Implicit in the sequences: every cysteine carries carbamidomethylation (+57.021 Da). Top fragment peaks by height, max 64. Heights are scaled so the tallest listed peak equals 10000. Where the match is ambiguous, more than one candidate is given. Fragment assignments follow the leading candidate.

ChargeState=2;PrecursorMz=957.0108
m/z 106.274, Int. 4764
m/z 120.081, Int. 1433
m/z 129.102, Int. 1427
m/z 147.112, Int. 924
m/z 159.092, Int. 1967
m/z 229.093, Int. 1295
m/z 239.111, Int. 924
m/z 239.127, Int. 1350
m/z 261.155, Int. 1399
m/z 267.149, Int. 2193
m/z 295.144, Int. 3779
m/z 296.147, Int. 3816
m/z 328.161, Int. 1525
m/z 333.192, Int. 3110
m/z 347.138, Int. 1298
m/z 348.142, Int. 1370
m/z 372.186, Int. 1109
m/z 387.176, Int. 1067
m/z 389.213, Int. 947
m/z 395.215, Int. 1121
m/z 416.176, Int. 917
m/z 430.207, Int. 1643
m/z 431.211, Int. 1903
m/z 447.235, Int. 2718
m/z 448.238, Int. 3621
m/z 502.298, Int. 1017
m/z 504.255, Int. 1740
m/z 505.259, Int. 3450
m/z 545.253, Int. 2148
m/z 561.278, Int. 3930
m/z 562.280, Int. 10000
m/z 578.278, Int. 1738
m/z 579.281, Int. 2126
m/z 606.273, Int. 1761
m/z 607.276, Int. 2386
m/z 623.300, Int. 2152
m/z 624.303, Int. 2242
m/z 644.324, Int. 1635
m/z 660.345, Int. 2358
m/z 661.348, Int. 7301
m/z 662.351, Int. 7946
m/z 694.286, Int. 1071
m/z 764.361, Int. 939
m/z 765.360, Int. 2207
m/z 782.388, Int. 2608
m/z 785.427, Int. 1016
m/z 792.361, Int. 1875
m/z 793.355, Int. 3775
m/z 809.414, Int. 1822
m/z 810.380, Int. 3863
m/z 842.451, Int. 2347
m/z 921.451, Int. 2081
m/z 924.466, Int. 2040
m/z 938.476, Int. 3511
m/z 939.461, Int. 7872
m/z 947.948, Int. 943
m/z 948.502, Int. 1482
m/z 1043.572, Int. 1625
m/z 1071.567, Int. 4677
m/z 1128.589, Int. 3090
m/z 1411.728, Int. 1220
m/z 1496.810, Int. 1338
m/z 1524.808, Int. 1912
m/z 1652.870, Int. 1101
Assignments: 147.112 y1 +K, 261.155 y2 +N, 389.213 y3 +Q, 502.298 y4 +I, 785.427 y6 +PW, 842.451 y7 +G, 1071.567 b10, 1128.589 b11 +G, 1411.728 b13 +PW, 1524.808 b14 +I, 1652.870 b15 +Q, 129.102 y1-H2O, 372.186 y3-NH3, 1043.572 a10, 1496.810 a14, 948.502 p-NH3 2+, 120.081 imm. F, 159.092 imm. W
Potential peptides:
- RQFAAQANAIGPWIQNK - 90%
Modifications: none; Elemental formula: C86H133N27O23; Precursor mass error: +0.1 ppm; Bonds covered: 6 of 16; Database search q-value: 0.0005; Source protein: Alpha-actinin-2 (ACTN2, P35609); Protein positions: 640-656; Precursor neutral mass: 1912.007 Da

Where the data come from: Biological source: Homo sapiens. Experimental condition: material: right atrium biopsy; clinical group: mitral valve regurgitation; fraction: 6. Cleaved with trypsin. MS/MS on Q Exactive, fragmentation by HCD.